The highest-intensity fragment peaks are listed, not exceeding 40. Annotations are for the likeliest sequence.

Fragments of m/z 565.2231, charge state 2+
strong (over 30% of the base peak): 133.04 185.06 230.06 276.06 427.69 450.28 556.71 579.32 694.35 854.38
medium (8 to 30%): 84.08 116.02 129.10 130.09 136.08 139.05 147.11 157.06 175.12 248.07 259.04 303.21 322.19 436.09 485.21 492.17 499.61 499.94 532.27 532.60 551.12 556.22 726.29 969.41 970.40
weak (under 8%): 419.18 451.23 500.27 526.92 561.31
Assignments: a1+ at 133.04, b2+ at 276.06, prec-NH3++ at 556.71, y6+ at 854.38, y6++ at 427.69, y4+ at 579.32, y5+ at 694.35, y3+ at 450.28, prec-H2O++ at 556.22, K-NH3 immonium at 84.08, y7+ at 969.41, b3+ at 436.09, a2+ at 248.07, y2+ at 303.21, y7++ at 485.21, y1+ at 147.11, y1-H2O+ at 129.10, b7++ at 492.17, b4+ at 551.12, y1-NH3+ at 130.09, y6-NH3++ at 419.18, y4-H2O+ at 561.31
Candidate peptides:
- C(+57.02)DC(+57.02)DEFRK 99%
Chemical formula: C44H68N14O17S2
Calculated monoisotopic mass: 1128.4328 Da
Precursor mass error: -1.0 ppm
Bond coverage: 7 of 7
Stretches of unproven order: none

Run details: The biological source of the sample is Homo sapiens. Fragment ions were generated by HCD.